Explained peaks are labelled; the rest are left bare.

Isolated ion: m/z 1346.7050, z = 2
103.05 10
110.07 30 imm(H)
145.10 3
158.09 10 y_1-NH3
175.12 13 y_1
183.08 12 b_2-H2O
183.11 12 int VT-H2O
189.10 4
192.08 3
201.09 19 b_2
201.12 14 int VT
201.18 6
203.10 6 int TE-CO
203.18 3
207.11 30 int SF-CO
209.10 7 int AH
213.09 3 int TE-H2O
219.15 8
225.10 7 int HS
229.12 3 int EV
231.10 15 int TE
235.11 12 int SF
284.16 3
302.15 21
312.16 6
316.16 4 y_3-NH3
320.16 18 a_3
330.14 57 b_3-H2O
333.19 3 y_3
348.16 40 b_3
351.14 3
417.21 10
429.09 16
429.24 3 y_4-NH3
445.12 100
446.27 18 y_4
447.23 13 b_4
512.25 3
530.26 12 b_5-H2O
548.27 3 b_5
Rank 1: [Acetyl]-ASFVTEVLAHSGSLEK[iTRAQ8plex]EDLGTR (0.90)
Modifications: acetylation on the N-terminus and an iTRAQ 8-plex tag on K16
Formula: C110[13C]7H190N31[15N]O40
Monoisotopic mass: 2691.4022 Da
Error: -2.5 ppm
Bond coverage: 7 of 21
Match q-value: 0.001
Protein match: Centromere/kinetochore protein zw10 homolog (Zw10, Q4V8C2)
Measured neutral mass: 2691.395 Da
Residues the ladder does not order: A1-S2, E6-D18, G20-T21

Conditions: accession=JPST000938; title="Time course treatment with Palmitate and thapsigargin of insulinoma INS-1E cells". The specimen is from Rattus rattus. Conditions of this sample: material: INS-1E insulinoma cells; strain: INS-1E. Proteolysis: trypsin. MS instrument: LTQ Orbitrap Velos | fragmentation: HCD.